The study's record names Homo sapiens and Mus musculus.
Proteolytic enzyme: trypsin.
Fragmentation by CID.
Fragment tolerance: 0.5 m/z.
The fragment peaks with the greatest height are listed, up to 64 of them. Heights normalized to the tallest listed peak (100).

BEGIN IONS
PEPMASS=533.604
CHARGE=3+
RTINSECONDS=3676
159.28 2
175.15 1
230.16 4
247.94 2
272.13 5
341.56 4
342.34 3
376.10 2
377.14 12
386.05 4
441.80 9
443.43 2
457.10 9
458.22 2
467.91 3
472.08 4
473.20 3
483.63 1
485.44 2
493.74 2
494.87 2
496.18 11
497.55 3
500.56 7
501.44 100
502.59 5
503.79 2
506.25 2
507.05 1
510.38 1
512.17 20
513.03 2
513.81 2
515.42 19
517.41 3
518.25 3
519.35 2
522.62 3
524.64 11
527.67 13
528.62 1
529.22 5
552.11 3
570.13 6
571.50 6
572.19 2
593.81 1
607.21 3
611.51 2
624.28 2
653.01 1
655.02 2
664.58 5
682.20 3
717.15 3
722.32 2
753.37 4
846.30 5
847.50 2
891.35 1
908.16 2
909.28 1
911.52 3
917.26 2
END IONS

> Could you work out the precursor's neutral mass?
Result 1597.790 Da; calc: (m/z − 1.00728) × 3.

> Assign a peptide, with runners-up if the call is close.
[TMT6plex]-EHWAEM[Oxidation]LANPR (almost certain, 99%)

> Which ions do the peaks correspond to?
272.13,y2
377.14,b4 2+
386.05,y3
441.80,b5 2+
457.10,y4
458.22,y4 isotope
496.18,b2
515.42,b6 2+
527.67,prec-H2O 3+
570.13,y5
607.21,b8 2+
682.20,b3
717.15,y6
753.37,b4
846.30,y7
917.26,y8

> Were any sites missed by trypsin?
Zero missed sites.

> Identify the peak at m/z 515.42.
What appears at m/z 515.42 is b6 2+, namely the first 6 residues (EHWAEM), charge 2+.